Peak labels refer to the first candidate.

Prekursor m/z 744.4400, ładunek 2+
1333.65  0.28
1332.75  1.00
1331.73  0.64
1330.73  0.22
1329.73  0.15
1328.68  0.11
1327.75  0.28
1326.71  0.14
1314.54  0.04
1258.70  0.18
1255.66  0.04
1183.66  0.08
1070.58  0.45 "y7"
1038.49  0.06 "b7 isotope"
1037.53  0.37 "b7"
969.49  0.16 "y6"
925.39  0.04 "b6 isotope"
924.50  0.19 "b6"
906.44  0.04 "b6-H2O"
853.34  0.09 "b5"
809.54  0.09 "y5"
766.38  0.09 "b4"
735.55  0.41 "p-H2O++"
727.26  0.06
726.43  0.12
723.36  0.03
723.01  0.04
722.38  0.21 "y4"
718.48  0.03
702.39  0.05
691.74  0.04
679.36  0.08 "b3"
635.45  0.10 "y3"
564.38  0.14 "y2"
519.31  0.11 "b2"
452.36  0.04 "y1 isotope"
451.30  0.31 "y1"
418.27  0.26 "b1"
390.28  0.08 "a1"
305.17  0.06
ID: (+304.21)-LTC(+57.02)SSALK(+304.21), probability 0.99
Molecular formula: C52[13C]14H116N12[15N]4O19S | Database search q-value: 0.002 | Organism: Streptomyces formicae | Peptide ends: one end was not made by the enzyme

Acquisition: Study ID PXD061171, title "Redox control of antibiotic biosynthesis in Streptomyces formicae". The sample was taken from Streptomyces formicae. Sample conditions: material: whole-cell biomass; medium: SFM agar; time: 5 days growth. The proteins were cleaved with trypsin. Measured on Orbitrap Eclipse (CID). Fragments were measured at unit resolution, so match them within 0.5 m/z.